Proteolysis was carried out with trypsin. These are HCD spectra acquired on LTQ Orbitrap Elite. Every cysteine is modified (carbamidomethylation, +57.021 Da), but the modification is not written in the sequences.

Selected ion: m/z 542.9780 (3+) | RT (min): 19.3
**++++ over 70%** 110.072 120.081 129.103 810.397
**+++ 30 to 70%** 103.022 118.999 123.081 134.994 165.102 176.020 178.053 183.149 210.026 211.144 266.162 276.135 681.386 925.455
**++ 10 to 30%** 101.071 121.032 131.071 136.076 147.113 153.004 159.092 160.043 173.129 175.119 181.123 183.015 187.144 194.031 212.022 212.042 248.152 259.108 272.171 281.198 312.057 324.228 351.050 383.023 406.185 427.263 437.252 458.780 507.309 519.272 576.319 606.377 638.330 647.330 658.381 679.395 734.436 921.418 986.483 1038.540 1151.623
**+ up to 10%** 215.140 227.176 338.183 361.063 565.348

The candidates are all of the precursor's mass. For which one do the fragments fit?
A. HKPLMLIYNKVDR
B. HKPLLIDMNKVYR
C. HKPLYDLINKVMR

B, which is HKPLLIDMNKVYR.

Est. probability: 0.98
Assignments: 110.072: imm H | 681.386: y11++ | 925.455: y7 | 266.162: b2 | 324.228: internal PLL | 175.119: y1 | 1038.540: y8 | 248.152: b2-H2O | 1151.623: y9 | 136.076: imm Y | 679.395: y5 | 437.252: y3 | 576.319: y9++ | 338.183: y2 | 565.348: y4